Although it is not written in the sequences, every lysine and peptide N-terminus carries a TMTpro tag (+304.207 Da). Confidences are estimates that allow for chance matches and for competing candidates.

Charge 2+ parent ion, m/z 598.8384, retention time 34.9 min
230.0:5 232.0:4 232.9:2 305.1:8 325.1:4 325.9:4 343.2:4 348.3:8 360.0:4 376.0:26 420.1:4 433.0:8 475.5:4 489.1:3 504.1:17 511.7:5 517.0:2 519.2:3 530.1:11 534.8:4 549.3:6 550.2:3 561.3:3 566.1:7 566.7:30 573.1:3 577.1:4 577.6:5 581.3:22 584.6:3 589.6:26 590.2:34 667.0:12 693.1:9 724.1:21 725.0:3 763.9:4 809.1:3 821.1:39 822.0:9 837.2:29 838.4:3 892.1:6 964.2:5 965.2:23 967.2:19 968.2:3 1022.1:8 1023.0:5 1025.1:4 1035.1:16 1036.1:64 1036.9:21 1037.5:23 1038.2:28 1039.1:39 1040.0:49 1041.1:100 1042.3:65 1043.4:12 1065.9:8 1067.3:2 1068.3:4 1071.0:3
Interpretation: AGAYGIQGR
Match confidence: confident, 99%
Modified residues: only the fixed ones | Chemical formula: C46[13C]7H86N14[15N]2O15 | Calculated mass: 1195.6634 Da | Precursor mass error: -1.0 ppm | Matched intensity: 25% | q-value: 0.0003 | Order taken from the database: G8-R9
Fragment ions: 232.0 y2 | 360.0 y3 | 376.0 b1 | 433.0 b2 | 504.1 b3 | 530.1 y5 | 589.6 p-H2O(2+) | 693.1 y6 | 724.1 b5 | 725.0 b5 13C | 821.1 y8 | 822.0 y8 13C | 837.2 b6 | 838.4 b6 13C | 965.2 b7

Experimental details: The biological material was derived from Bacillus phage SPO1. The sample: material: phage-infected cell lysate; extract: soluble protein after heat treatment (PISA); multiplexed conditions: buffer control, 3′3′-cGAMP 200 µM, 3′3′-cGG 200 µM; heat gradient 48–58 °C. Digestion protease: trypsin. The peptide ions were fragmented by CID; the mass spectrometer was Orbitrap Eclipse. Fragment masses are of low resolution, good to about 0.5 m/z.